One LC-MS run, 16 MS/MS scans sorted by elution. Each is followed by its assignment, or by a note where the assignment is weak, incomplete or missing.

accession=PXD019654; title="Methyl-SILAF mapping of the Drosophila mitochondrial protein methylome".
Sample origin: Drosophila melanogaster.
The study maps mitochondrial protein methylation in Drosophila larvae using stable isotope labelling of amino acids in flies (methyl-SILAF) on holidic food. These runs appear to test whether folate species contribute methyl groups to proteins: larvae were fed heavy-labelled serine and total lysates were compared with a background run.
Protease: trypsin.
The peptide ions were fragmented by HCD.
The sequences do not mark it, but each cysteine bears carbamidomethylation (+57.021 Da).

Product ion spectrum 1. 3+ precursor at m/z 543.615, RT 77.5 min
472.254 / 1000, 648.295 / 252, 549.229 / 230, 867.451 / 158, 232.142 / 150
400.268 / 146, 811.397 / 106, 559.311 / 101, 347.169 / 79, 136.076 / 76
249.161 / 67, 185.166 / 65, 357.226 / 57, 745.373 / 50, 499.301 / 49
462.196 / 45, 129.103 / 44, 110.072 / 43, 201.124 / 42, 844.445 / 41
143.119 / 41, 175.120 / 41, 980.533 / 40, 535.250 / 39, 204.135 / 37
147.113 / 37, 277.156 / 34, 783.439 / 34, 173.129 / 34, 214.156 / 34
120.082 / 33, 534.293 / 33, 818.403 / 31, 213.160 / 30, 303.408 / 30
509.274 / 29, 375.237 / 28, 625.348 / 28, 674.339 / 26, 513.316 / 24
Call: IVQHFGQGIVSDDGR selected as M+1
Match confidence: 0.99
Mods: none
Molecular formula: C70H110N22O23
Labelled peaks:
imm(H): 110.072
imm(F): 120.082
y1: 175.120
a2: 185.166
b2: 213.160
y2: 232.142
y3: 347.169
y4: 462.196
y5: 549.229
b5: 625.348
y6: 648.295
y8: 818.403
b8: 867.451
b9: 980.533

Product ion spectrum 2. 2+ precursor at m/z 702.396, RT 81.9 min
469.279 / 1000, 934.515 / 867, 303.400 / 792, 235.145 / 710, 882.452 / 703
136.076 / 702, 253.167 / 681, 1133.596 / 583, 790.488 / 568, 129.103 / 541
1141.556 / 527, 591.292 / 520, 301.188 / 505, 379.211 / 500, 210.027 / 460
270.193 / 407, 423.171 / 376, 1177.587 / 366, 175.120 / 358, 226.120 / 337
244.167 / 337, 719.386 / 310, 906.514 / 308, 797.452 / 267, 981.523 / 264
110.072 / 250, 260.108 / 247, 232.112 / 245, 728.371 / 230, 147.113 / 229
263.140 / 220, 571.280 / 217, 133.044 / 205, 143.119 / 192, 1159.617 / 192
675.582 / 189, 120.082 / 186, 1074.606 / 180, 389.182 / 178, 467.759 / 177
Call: LRPLWMHPAGPK selected as M+1
Match confidence: 0.99
Mods: none
Molecular formula: C66H103N19O13S
Labelled peaks:
imm(H): 110.072
y1-H2O: 129.103
y1: 147.113
PAG internal: 226.120
y2: 244.167
b2-NH3: 253.167
b2: 270.193
y3: 301.188
b7^2: 467.759
y5: 469.279
b6: 797.452
a7: 906.514
b7: 934.515
y10: 1133.596
b10: 1159.617

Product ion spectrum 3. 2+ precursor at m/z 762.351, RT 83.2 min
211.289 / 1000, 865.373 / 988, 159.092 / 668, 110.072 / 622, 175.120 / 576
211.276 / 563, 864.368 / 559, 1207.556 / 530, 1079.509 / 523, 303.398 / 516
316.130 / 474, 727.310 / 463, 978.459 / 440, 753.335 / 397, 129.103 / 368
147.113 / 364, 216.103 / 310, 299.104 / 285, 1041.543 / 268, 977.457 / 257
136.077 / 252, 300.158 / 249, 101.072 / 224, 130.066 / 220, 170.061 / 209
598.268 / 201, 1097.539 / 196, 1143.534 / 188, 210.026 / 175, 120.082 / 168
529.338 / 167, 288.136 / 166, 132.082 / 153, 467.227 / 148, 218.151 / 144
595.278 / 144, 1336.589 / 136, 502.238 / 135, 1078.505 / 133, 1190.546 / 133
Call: WEQTLHEMYER selected as M+2
Match confidence: 0.50
Not ruled out: WEQ(deam)TLHEMYER selected as M+1, 0.50
A deamidated peptide is hard to tell from a heavier isotope of the unmodified one.
Labelled peaks, assuming the first:
imm(Q): 101.072
imm(H): 110.072
imm(Y): 136.077
imm(W): 159.092
y1: 175.120
a2: 288.136
b2: 316.130
y3: 467.227
y4: 598.268
y5: 727.310
y6: 864.368
y6 M+1: 865.373
y7: 977.457
y7 M+1: 978.459
y8: 1078.505
y8 M+1: 1079.509

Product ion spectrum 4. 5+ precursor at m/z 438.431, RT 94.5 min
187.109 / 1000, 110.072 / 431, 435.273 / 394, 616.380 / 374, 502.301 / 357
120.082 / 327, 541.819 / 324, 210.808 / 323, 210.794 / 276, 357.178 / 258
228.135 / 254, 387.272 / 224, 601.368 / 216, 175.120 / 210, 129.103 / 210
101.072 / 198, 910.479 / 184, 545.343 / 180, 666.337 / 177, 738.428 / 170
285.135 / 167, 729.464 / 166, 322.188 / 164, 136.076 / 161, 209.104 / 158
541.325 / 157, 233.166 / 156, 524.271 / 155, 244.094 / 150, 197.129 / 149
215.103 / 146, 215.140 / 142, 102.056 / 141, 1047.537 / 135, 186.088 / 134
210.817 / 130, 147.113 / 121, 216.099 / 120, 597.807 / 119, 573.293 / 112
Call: INELSGQIHFHGDHVDVLR selected as M+2
Match confidence: 0.99
Mods: none
Molecular formula: C96H148N30O29
Labelled peaks:
imm(Q): 101.072
imm(E): 102.056
imm(H): 110.072
imm(F): 120.082
y1: 175.120
b2: 228.135
b3: 357.178
y3: 387.272
y4: 502.301
y9^2: 524.271
y10^2: 597.807
y5: 601.368
y11^2: 666.337
y6: 738.428
y8: 910.479
y9: 1047.537

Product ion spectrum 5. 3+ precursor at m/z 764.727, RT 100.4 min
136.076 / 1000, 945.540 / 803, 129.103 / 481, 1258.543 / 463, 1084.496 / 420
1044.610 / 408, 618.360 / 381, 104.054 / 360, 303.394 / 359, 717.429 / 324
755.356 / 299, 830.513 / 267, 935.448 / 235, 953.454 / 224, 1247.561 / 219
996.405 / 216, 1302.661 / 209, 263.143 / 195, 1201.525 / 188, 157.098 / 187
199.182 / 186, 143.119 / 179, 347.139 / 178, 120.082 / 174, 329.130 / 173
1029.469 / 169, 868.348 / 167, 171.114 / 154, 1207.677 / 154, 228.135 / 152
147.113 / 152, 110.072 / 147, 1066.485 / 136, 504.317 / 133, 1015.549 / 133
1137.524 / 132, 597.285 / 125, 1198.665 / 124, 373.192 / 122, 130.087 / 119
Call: CSVIHGTPTMYVDLVNTQKK selected as M+1
Match confidence: 0.99
Mods: only the fixed ones
Molecular formula: C99H163N27O31S2
Labelled peaks:
imm(M): 104.054
imm(H): 110.072
y1-H2O: 129.103
y1-NH3: 130.087
imm(Y): 136.076
y1: 147.113
b3-H2O: 329.130
b3: 347.139
y4: 504.317
b5: 597.285
y5: 618.360
y6: 717.429
b7: 755.356
y7: 830.513
b9-H2O: 935.448
y8: 945.540
b9: 953.454
y9: 1044.610
b10-H2O: 1066.485
b10: 1084.496
y10: 1207.677
b11: 1247.561

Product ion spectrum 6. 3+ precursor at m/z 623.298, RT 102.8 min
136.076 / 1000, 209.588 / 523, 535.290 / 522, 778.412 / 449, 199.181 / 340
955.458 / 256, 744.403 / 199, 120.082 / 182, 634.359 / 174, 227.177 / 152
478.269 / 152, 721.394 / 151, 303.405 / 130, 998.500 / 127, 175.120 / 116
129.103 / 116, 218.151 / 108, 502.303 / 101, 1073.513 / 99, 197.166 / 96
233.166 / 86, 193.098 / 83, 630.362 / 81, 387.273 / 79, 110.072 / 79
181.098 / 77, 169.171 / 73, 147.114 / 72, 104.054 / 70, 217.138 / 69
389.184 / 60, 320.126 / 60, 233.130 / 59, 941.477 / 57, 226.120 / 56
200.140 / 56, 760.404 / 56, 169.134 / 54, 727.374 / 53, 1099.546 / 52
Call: LIYCSMTGYGSVGPYAK selected as M+1
Match confidence: 0.90
Mods: only the fixed ones
Molecular formula: C84H127N19O25S2
Labelled peaks:
imm(M): 104.054
y1-H2O: 129.103
imm(Y): 136.076
y1: 147.114
a2: 199.181
y2-H2O: 200.140
y2: 218.151
b2: 227.177
SMT internal: 320.126
GPYA internal: 389.184
y4: 478.269
y5: 535.290
y6: 634.359
y7: 721.394
y8-H2O: 760.404
y8: 778.412
y9: 941.477
y10: 998.500
y11: 1099.546

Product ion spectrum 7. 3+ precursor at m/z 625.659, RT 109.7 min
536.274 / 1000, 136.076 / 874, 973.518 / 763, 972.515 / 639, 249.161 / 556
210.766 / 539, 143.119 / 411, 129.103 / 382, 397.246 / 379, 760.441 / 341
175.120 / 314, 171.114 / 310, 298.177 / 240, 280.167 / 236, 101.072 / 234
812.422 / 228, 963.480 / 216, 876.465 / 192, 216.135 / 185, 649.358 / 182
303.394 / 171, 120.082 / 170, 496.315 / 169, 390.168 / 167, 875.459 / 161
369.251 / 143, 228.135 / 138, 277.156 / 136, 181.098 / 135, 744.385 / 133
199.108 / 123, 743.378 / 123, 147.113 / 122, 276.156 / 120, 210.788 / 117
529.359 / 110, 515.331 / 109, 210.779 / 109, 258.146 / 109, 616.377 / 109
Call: VALSKFDSDVYLPYEK selected as M+1
Match confidence: 0.90
Mods: none
Molecular formula: C88H132N18O27
Labelled peaks:
imm(F): 120.082
y1-H2O: 129.103
imm(Y): 136.076
a2: 143.119
y1: 147.113
b2: 171.114
y2-H2O: 258.146
y2: 276.156
PYE internal: 390.168
y4: 536.274
y5: 649.358
y6: 812.422
b9: 963.480

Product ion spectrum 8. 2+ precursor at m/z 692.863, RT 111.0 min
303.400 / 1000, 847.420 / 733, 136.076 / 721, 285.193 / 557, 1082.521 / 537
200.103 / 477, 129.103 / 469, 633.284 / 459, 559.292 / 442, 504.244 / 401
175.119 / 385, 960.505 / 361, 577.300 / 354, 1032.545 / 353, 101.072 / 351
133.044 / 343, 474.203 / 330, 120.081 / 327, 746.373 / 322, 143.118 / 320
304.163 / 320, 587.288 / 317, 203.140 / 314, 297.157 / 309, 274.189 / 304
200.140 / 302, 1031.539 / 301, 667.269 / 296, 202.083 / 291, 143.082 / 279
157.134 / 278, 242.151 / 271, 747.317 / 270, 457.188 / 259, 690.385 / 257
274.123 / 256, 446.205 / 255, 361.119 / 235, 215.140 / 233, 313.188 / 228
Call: AAGITYIQYSNIA
Match confidence: 0.99
Mods: none
Molecular formula: C63H97N15O20
Specificity: one end was not made by the enzyme
Labelled peaks:
imm(Q): 101.072
imm(Y): 136.076
b2: 143.082
b3: 200.103
y2: 203.140
AGI internal: 242.151
a4: 285.193
b4: 313.188
b6-H2O: 559.292
b6: 577.300
b7: 690.385

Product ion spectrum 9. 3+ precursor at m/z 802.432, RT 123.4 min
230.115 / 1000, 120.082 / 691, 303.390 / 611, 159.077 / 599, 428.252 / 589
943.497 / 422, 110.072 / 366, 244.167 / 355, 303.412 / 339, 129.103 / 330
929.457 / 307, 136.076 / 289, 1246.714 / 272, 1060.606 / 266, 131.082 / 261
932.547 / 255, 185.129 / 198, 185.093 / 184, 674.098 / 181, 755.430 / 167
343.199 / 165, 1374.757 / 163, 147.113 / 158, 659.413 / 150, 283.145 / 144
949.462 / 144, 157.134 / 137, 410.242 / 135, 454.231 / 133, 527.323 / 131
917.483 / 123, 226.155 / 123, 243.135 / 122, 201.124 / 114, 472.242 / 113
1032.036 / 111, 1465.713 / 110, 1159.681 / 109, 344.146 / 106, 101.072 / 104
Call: SAALEVDVSSAQSVQSSVAEALKK selected as M+1
Match confidence: 0.99
Mods: none
Molecular formula: C101H174N28O39
Labelled peaks:
imm(Q): 101.072
y1-H2O: 129.103
a2: 131.082
y1: 147.113
b2: 159.077
b3: 230.115
b4: 343.199
EVD internal: 344.146
b5-H2O: 454.231
b5: 472.242
y6: 659.413
y18^2: 917.483
y9: 932.547
y10: 1060.606
y11: 1159.681
y12: 1246.714
y13: 1374.757

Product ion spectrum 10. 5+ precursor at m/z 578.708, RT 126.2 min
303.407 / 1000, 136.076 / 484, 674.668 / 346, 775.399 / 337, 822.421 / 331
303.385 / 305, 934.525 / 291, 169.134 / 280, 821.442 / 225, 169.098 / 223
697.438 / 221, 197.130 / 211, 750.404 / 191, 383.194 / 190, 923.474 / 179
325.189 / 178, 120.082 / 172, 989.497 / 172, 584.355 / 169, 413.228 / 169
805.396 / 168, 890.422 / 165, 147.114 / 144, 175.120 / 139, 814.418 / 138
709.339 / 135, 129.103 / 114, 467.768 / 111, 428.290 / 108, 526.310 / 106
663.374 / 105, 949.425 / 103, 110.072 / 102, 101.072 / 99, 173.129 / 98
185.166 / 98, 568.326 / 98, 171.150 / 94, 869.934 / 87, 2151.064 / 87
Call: IVNFGGYALPVQYSDQSIIASHLHTR selected as M+3
Match confidence: 0.85
Not ruled out: something unlisted, 0.15
Mods: none
Molecular formula: C131H200N36O38
Labelled peaks:
imm(Q): 101.072
imm(H): 110.072
imm(F): 120.082
imm(Y): 136.076
y1: 175.120
a2: 185.166
PVQ internal: 325.189
y3: 413.228
y8^2: 467.768
y4: 526.310
y5: 663.374
y6: 750.404
b8-NH3: 805.396
y14^2: 814.418
y7: 821.442
b8: 822.421
y15-NH3^2: 869.934
y8: 934.525

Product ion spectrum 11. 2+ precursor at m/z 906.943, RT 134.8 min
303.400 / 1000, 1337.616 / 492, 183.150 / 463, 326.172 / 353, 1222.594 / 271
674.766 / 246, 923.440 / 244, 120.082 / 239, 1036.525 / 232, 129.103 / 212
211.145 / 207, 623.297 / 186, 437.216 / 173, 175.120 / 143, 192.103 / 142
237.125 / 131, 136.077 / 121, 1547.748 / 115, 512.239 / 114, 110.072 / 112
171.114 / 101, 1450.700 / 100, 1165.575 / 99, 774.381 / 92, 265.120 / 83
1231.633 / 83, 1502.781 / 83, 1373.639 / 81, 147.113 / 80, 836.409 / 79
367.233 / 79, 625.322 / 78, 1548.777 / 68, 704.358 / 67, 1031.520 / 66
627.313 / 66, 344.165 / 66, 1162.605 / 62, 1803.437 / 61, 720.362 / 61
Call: YTPLDGELSNVWFDR selected as M+1
Match confidence: 0.99
Mods: none
Molecular formula: C83H118N20O26
Labelled peaks:
imm(F): 120.082
imm(Y): 136.077
y1: 175.120
PL-CO internal: 183.150
PL internal: 211.145
a2: 237.125
b2: 265.120
PLD internal: 326.172
b3-H2O: 344.165
y3: 437.216
PLDGE internal: 512.239
y4: 623.297
PLDGEL internal: 625.322
y5-H2O: 704.358
y13^2: 774.381
y6: 836.409
y7: 923.440
y8: 1036.525
y9: 1165.575
y10: 1222.594
y11: 1337.616
y12: 1450.700
y13: 1547.748

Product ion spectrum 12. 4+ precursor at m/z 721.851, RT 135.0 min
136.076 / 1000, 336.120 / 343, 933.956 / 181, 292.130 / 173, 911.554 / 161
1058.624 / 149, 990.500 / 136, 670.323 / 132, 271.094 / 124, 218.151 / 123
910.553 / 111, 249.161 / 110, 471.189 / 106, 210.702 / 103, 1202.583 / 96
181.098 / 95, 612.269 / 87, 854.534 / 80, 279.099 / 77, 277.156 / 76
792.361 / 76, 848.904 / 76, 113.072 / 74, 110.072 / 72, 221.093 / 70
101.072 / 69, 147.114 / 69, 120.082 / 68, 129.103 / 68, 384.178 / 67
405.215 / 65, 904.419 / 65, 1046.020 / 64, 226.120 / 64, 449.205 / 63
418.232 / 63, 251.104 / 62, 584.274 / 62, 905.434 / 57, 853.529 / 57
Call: YGDYLYQLGLIDEHGLQSFHDAEAK selected as M+2
Match confidence: 0.98
Mods: none
Molecular formula: C131H188N32O42
Labelled peaks:
imm(Q): 101.072
imm(H): 110.072
imm(F): 120.082
y1-H2O: 129.103
imm(Y): 136.076
y1: 147.114
y2: 218.151
b2: 221.093
YL-CO internal: 249.161
DY-CO internal: 251.104
YL internal: 277.156
DY internal: 279.099
YQ internal: 292.130
b3: 336.120
LYQ internal: 405.215
y4: 418.232
GDYL internal: 449.205
a5: 584.274
b5: 612.269
y6: 670.323
y14^2: 792.361
y15^2: 848.904
y8: 904.419
y17^2: 933.956
y18^2: 990.500
y19-NH3^2: 1046.020
y11: 1202.583

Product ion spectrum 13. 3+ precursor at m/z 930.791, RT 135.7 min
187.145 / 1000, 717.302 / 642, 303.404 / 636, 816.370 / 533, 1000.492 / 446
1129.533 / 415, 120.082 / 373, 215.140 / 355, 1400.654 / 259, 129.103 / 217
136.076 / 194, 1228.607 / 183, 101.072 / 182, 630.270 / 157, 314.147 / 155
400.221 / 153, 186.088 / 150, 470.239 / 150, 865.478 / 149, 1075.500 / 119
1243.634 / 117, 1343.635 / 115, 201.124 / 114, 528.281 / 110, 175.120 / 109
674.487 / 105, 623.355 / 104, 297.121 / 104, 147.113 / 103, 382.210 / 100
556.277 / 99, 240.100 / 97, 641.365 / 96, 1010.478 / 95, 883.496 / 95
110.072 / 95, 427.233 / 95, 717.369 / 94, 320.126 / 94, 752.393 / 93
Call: TIGQQLELSASNFGDVEAIVSCHEGK selected as M+1
Match confidence: 0.98
Mods: only the fixed ones
Molecular formula: C118H189N33O43S
Labelled peaks:
imm(Q): 101.072
imm(H): 110.072
imm(F): 120.082
y1-H2O: 129.103
y1: 147.113
GQ internal: 186.088
a2: 187.145
LS internal: 201.124
b2: 215.140
GQQ internal: 314.147
FGD internal: 320.126
b4-H2O: 382.210
b4: 400.221
IGQQ internal: 427.233
y4: 470.239
b5: 528.281
b6-H2O: 623.355
y5: 630.270
b6: 641.365
y6: 717.302
b7-H2O: 752.393
y7: 816.370
b8-H2O: 865.478
b8: 883.496
y9: 1000.492
y19^2: 1010.478
y10: 1129.533
y11: 1228.607
y12: 1343.635
y13: 1400.654

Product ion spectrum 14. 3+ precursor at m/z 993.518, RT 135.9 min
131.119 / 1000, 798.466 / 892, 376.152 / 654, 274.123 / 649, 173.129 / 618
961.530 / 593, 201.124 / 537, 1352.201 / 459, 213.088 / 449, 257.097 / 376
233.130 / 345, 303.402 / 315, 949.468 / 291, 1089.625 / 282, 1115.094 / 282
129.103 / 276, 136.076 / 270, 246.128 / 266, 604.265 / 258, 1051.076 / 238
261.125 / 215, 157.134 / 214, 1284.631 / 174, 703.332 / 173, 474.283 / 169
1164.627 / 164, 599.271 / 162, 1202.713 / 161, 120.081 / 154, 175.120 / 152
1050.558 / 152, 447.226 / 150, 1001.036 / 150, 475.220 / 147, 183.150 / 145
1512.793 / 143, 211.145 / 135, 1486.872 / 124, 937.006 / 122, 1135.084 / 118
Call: LCPDYVEVQEEQGNLLKYPQVWLR selected as M+2
Match confidence: 0.90
Mods: only the fixed ones
Molecular formula: C135H206N34O40S
Labelled peaks:
imm(Y): 136.076
y1: 175.120
PD internal: 213.088
YP-CO internal: 233.130
a2: 246.128
YP internal: 261.125
b2: 274.123
PDY internal: 376.152
y3: 474.283
PDYV internal: 475.220
PDYVE internal: 604.265
PDYVEV internal: 703.332
y6: 798.466
y15^2: 937.006
y7: 961.530
y16^2: 1001.036
y8: 1089.625
y18^2: 1115.094
y19^2: 1164.627
y9: 1202.713
y22^2: 1352.201
y12: 1486.872

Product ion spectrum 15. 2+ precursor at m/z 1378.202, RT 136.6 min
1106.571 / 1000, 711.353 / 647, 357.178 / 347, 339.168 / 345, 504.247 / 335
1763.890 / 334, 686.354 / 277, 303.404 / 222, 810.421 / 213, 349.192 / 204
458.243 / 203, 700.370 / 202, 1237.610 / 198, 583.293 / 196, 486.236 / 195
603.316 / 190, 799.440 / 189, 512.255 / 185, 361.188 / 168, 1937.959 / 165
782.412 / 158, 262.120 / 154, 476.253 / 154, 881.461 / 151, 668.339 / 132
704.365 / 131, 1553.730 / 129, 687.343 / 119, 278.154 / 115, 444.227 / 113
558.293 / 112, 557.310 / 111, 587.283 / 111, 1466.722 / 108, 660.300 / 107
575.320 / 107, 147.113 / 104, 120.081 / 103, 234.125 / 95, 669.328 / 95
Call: ELNFVTISSPLSTQMPQAVGAAYAMK selected as M+1
Match confidence: 0.99
Mods: none
Molecular formula: C122H196N30O38S2
Labelled peaks:
imm(F): 120.081
y1: 147.113
NF-CO internal: 234.125
NF internal: 262.120
y2: 278.154
b3-H2O: 339.168
y3: 349.192
b3: 357.178
NFV internal: 361.188
a4: 476.253
b4-H2O: 486.236
b4: 504.247
y4: 512.255
a5: 575.320
y5: 583.293
b5: 603.316
b6-H2O: 686.354
b6-NH3: 687.343
b6: 704.365
y7: 711.353
b7-H2O: 799.440
y8: 810.421
y9: 881.461
y11: 1106.571
y12: 1237.610
y14: 1466.722
y17: 1763.890
y19: 1937.959

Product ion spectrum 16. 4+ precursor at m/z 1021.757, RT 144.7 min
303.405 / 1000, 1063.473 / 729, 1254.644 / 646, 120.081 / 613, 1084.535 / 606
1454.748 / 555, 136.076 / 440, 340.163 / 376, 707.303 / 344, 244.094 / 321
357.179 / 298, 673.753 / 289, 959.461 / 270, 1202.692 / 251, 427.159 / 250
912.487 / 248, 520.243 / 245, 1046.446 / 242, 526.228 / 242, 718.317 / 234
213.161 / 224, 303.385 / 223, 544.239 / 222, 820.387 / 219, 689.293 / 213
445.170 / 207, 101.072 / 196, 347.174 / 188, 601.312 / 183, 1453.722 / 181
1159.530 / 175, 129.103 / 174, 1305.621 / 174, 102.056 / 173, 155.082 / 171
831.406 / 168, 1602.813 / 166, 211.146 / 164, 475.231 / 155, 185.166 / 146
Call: SGNADVYLNEIPGGQYTNLQFQAFSLGLGDFFEDVKK selected as M+2
Match confidence: 0.85
Not ruled out: something unlisted, 0.15
Mods: none
Molecular formula: C186H273N45O59
Labelled peaks:
imm(Q): 101.072
imm(E): 102.056
imm(F): 120.081
y1-H2O: 129.103
imm(Y): 136.076
PG internal: 155.082
IP internal: 211.146
NE internal: 244.094
PGGQ internal: 340.163
FQA internal: 347.174
LNE internal: 357.179
b5-H2O: 427.159
b5: 445.170
QFQA internal: 475.231
YLNE internal: 520.243
b6-H2O: 526.228
b6: 544.239
b7-H2O: 689.293
b7: 707.303
b8: 820.387
y7: 912.487
b10-NH3: 1046.446
b10: 1063.473
y9: 1084.535
b11-NH3: 1159.530
y11: 1254.644
y26^2: 1453.722
y13: 1454.748